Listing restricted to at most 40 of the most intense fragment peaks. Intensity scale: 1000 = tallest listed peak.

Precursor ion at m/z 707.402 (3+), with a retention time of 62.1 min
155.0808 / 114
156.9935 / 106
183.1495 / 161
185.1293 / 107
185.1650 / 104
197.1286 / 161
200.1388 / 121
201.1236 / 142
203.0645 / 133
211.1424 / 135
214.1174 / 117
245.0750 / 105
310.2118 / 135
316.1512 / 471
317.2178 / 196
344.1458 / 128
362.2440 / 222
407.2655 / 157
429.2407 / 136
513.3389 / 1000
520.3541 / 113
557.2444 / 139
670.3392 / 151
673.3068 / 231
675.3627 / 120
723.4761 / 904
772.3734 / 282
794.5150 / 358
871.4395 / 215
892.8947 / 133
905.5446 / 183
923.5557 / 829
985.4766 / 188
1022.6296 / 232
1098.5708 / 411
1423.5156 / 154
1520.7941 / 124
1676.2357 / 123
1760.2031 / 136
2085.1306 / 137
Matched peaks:
183.15 → internal PL-CO
197.13 → internal PV
203.06 → b2
211.14 → internal PL
214.12 → internal VN
245.08 → internal DE
310.21 → internal LPV
316.15 → b3
317.22 → y3
344.15 → internal DEV
362.24 → y7^2
407.27 → internal PLPV
429.24 → b4
513.34 → y5
520.35 → internal PLPVL
673.31 → b6
723.48 → y7
772.37 → b7
794.52 → y8
871.44 → b8
905.54 → y9-H2O
923.56 → y9
985.48 → b9
1022.63 → y10
1098.57 → b10
Best candidate: SDLLDEVVNLVEAPLPVLGK
Reliability: 0.99
PTMs: none
Explained intensity: 79%
Precursor neutral mass: 2119.184 Da

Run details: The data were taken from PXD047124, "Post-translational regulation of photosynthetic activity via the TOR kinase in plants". Species sampled: Nicotiana benthamiana. Sample details: material: leaf; treatment: biotin labelling; time: 30 min; extract: streptavidin enrichment of biotinylated proteins. Digestion was done with trypsin. Instrument and fragmentation method: Q Exactive, HCD.